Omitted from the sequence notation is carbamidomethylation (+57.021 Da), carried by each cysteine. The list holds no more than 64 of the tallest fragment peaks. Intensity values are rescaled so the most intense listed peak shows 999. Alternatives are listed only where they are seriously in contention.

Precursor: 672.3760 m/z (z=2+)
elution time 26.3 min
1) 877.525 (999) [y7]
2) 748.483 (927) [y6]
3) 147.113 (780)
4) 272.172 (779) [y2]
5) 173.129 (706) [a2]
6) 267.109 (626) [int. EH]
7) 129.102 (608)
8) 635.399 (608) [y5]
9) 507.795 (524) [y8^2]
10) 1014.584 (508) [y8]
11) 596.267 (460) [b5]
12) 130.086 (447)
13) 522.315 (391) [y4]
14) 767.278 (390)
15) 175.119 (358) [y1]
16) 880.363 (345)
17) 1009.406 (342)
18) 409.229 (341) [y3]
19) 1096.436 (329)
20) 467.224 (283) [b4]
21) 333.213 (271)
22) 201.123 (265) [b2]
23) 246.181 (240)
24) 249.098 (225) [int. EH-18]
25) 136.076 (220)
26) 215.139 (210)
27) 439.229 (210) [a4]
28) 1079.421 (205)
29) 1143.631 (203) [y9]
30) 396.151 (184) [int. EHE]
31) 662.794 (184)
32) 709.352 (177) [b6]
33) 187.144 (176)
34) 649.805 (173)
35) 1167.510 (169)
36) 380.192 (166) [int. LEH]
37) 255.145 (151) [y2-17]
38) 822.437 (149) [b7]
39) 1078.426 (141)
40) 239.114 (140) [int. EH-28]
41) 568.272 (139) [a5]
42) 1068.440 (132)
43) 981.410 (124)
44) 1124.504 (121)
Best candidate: SLEHEILLHPR (prob. 0.99)
Mods: none
Calculated mass: 1342.7357 Da
Precursor mass error: +1.3 ppm
Share of listed intensity explained: 63%
Bonds covered: 9 of 10
Precursor neutral mass: 1342.737 Da
Residues whose order the peaks leave open: S1-L2

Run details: Source species: Homo sapiens. Recorded for this sample: clinical group: histologically normal; time: adult; material: monocytes; extract: basic reversed-phase peptide fractionation; method: basic reversed-phase fractionation, LTQ Orbitrap Elite; fraction: 09. Peptide fragmentation: HCD.